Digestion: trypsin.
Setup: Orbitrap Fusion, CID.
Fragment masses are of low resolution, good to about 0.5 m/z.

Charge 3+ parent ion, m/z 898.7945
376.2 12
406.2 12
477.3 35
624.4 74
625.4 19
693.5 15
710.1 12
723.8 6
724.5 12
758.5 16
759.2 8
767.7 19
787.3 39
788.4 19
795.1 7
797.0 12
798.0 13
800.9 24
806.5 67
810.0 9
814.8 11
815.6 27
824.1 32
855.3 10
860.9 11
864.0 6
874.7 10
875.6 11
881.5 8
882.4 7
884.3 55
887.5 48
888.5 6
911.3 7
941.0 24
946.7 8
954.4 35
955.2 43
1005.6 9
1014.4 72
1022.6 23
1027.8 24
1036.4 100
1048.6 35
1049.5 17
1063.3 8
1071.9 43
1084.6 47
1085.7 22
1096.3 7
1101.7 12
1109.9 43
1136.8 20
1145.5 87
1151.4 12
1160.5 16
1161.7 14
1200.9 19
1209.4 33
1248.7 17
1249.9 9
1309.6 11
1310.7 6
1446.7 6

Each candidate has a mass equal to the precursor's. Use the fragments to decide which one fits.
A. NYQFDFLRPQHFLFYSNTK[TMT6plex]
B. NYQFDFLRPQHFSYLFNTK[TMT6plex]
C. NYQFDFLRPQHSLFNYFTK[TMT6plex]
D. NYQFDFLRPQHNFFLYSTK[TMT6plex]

Selected: C, NYQFDFLRPQHSLFNYFTK[TMT6plex].

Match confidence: confident
Annotated peaks: 376.2: y1, 477.3: y2, 624.4: y3, 1048.6: y6, 1161.7: y7, 1248.7: y8, 693.5: y9²⁺, 884.3: y12²⁺, 941.0: y13²⁺, 1014.4: y14²⁺, 1071.9: y15²⁺, 1145.5: y16²⁺, 1209.4: y17²⁺, 860.9: y18³⁺, 406.2: b3, 1084.6: b8, 1309.6: b10, 1446.7: b11, 723.8: b11²⁺, 824.1: b13²⁺, 954.4: b15²⁺, 1036.4: b16²⁺, 1109.9: b17²⁺, 1160.5: b18²⁺, 797.0: y11-H2O²⁺, 911.3: b7-NH3, 758.5: b12-H2O²⁺, 787.3: y4 or a6, 625.4: y3 M+1, 1049.5: y6 M+1, 1085.7: b8 M+1, 1310.7: b10 M+1